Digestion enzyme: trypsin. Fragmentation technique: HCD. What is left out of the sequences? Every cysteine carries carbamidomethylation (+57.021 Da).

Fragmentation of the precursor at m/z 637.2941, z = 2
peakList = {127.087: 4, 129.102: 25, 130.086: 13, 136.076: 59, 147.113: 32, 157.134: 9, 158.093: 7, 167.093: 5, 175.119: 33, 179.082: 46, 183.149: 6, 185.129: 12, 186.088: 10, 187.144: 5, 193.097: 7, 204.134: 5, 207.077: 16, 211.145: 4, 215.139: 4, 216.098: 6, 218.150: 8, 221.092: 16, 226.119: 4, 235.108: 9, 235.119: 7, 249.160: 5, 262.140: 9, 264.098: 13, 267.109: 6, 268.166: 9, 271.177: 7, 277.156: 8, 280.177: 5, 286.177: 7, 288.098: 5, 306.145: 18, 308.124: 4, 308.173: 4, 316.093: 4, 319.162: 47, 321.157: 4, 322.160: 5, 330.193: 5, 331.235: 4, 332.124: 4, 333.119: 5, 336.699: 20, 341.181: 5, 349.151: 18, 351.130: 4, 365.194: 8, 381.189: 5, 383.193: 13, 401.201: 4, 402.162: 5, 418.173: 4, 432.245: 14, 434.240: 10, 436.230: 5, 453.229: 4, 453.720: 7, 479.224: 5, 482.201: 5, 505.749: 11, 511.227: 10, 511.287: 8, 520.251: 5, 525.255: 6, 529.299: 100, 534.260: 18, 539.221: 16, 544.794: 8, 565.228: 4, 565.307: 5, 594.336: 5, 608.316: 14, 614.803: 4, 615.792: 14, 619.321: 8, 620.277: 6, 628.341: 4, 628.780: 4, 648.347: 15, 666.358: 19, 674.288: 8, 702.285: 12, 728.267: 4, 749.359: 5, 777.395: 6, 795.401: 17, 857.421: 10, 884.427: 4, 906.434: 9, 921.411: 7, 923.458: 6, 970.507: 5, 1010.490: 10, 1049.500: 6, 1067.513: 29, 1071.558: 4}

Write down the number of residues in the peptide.
The peptide has 11 residues.

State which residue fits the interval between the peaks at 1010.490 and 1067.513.
Gap 57.023: glycine (G), residue mass 57.021.

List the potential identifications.
[+43.0058]-YGSQEHPIGDK
Conf.: 99%
Also possible: nothing close

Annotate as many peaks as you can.
y1 (147.113) | y2 (262.140) | y3 (319.162) | y4 (432.245) | y5 (529.299) | y6 (666.358) | y7 (795.401) | y8 (923.458) | y9 (1010.490) | y9(2+) (505.749) | y10 (1067.513) | y10(2+) (534.260) | b1 (207.077) | b2 (264.098) | b3 (351.130) | y1-H2O (129.102) | y1-NH3 (130.086) | y5-H2O (511.287) | y6-H2O (648.347) | y7-H2O (777.395) | y8-NH3 (906.434) | y8-H2O(2+) (453.229) | y8-NH3(2+) (453.720) | y10-H2O (1049.500) | y10-H2O(2+) (525.255) | b3-H2O (333.119) | b6-NH3 (728.267) | a1 (179.082) | p-NH3(2+) (628.780) | int PI-CO (183.149) | int PI (211.145) | int SQ (216.098) | int HP (235.119) | int EH (267.109) | int PIG (268.166) | int PIGD (383.193) | int GSQE (402.162) | int SQEH (482.201) | immonium Y (136.076)

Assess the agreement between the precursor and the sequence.
The computed m/z is 637.2940; the error is therefore +0.1 ppm.

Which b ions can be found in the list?
b1, b2 and b3.

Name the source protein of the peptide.
Ras GTPase-activating protein 3 (RASA3, Q14644), residues 807 to 817.

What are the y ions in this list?
y1, y2, y3, y4, y5, y6, y7, y8, y9 and y10.